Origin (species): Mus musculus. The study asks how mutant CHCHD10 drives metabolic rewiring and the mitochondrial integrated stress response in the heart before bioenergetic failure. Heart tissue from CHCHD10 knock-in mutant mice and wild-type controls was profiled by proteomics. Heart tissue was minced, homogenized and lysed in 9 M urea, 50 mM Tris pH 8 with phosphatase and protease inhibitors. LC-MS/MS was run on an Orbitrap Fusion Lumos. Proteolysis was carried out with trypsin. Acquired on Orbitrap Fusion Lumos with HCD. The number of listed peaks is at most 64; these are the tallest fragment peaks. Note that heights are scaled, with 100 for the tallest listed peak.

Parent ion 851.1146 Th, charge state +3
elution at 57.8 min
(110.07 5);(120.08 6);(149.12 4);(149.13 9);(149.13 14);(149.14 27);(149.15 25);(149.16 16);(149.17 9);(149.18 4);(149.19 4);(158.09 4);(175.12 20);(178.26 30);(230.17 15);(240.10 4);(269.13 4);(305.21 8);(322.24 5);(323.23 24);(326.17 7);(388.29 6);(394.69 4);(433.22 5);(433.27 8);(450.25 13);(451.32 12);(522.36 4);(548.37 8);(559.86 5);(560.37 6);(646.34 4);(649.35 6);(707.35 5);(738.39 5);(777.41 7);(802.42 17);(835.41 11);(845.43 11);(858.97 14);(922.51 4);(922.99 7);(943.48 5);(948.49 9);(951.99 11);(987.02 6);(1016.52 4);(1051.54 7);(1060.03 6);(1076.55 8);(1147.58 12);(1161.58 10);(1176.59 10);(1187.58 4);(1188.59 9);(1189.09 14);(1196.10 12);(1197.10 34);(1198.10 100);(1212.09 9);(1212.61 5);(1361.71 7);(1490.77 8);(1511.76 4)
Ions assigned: 175.12 is y1; 802.42 is b11 2+; 858.97 is b12 2+; 1189.09 is b17 2+; 450.25 is y3; 1147.58 is y9; 845.43 is precursor-NH3 3+; 951.99 is y15 2+; 835.41 is y6; 948.49 is y7; 305.21 is cleaved tag; 433.27 is b1; 1490.77 is y12; 1076.55 is y8; 922.99 is b13 2+; 1051.54 is b15 2+; 777.41 is b4; 1361.71 is y11; 649.35 is b3; 1060.03 is y17 2+; 987.02 is b14 2+; 120.08 is Imm-F; 707.35 is y5; 943.48 is y15-NH3 2+; 433.22 is y3-NH3; 738.39 is b10 2+; 646.34 is b8 2+; 158.09 is y1-NH3; 1016.52 is y16 2+
First choice: (tmtpro)-QSEQQRETLAQLQQEFQR (99%)
Modifications: a TMTpro tag on the N-terminus
Calculated mass: 2550.3111 Da
Precursor error: +4.3 ppm
Bond coverage: 15 of 17
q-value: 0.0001
Protein match: Prefoldin subunit 6 (Pfdn6, Q03958)
Species: Mus musculus
Measured neutral mass: 2550.322 Da